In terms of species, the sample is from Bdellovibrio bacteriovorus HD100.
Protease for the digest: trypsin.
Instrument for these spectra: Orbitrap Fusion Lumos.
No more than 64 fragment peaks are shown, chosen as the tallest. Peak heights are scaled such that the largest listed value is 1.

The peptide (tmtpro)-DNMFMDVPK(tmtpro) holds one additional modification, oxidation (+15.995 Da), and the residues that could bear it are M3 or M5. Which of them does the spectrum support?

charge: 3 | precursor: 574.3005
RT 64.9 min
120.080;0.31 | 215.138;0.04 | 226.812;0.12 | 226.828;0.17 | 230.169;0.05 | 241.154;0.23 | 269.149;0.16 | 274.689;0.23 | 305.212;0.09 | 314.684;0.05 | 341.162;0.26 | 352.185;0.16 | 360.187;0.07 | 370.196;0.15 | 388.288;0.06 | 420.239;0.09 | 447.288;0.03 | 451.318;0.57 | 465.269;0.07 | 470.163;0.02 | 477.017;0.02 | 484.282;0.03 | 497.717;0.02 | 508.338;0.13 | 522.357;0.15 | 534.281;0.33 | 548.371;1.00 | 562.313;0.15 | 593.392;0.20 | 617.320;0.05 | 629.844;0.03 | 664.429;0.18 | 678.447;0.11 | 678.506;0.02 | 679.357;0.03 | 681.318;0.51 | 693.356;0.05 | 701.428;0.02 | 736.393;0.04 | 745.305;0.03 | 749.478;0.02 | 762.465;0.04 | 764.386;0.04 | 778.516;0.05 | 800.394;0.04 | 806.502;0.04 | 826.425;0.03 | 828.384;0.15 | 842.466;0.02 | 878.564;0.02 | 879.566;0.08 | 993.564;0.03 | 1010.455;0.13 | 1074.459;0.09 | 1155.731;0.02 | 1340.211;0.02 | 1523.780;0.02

b3 at 681.318 and b4 at 828.384: consistent with M3, not with M5. It is on M3, making the peptide (tmtpro)-DNM(ox)FMDVPK(tmtpro).

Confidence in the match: very strong
Fragment assignments:
ion	m/z
imm(F)	120.080
y2^2	274.689
intact tag	305.212
b1	420.239
y1	451.318
b2	534.281
y2	548.371
b3-CH4SO	617.320
b3	681.318
y4	762.465
b4-CH4SO	764.386
a4	800.394
b4	828.384
b6-CH4SO	1010.455
b6	1074.459